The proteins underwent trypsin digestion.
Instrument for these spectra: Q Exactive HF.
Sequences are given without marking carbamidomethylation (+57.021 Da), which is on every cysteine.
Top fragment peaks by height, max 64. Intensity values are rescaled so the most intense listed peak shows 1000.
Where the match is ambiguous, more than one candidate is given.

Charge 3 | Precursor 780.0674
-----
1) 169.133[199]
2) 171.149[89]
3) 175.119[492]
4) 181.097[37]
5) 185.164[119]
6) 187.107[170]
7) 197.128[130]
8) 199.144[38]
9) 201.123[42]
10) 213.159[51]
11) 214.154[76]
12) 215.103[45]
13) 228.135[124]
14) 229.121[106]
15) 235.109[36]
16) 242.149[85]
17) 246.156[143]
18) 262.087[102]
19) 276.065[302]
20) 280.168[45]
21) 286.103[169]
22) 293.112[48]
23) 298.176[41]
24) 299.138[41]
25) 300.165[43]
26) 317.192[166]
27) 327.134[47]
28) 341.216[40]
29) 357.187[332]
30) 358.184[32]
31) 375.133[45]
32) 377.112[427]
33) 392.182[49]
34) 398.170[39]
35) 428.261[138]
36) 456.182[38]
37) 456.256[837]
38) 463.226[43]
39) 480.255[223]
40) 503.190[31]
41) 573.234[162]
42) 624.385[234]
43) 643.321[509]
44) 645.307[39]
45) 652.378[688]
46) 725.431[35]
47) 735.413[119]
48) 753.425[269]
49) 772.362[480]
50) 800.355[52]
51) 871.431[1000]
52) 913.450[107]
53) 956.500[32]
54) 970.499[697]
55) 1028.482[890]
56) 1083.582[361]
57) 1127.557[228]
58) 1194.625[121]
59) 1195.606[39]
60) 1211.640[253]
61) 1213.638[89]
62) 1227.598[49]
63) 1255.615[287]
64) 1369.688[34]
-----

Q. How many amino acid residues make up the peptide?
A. 20 residues long.

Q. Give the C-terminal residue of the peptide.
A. That is arginine (R).

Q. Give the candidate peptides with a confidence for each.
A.
1. RAEVPVTCDVQLVVEYYAAR | secure, 99%

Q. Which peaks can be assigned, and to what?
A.
m/z 169.133: internal-VP-CO
m/z 171.149: internal-VV-CO
m/z 175.119: y1
m/z 185.164: internal-LV-CO
m/z 187.107: internal-DV-CO
m/z 197.128: internal-VP
m/z 199.144: internal-VV
m/z 201.123: internal-VT
m/z 213.159: internal-LV
m/z 214.154: internal-QL-CO
m/z 215.103: internal-DV
m/z 228.135: internal-VQ
m/z 229.121: internal-EV
m/z 235.109: internal-YA
m/z 242.149: internal-QL
m/z 246.156: y2
m/z 262.087: internal-TC
m/z 276.065: internal-CD
m/z 280.168: internal-PVT-H2O
m/z 293.112: internal-EY
m/z 298.176: internal-PVT
m/z 299.138: internal-YY-CO
m/z 300.165: y3-NH3
m/z 317.192: y3
m/z 327.134: internal-YY
m/z 341.216: internal-VQL
m/z 357.187: b3
m/z 375.133: internal-CDV
m/z 377.112: internal-TCD
m/z 392.182: internal-VEY
m/z 398.170: internal-YYA
m/z 428.261: a4
m/z 456.256: b4
m/z 463.226: y4-NH3
m/z 480.255: y4
m/z 503.190: internal-CDVQ
m/z 573.234: internal-PVTCD
m/z 624.385: a6
m/z 643.321: y5
m/z 652.378: b6
m/z 725.431: a7
m/z 735.413: b7-H2O
m/z 753.425: b7
m/z 772.362: y6
m/z 871.431: y7
m/z 913.450: b8
m/z 970.499: y8
m/z 1028.482: b9
m/z 1083.582: y9
m/z 1127.557: b10
m/z 1194.625: y10-NH3
m/z 1211.640: y10
m/z 1255.615: b11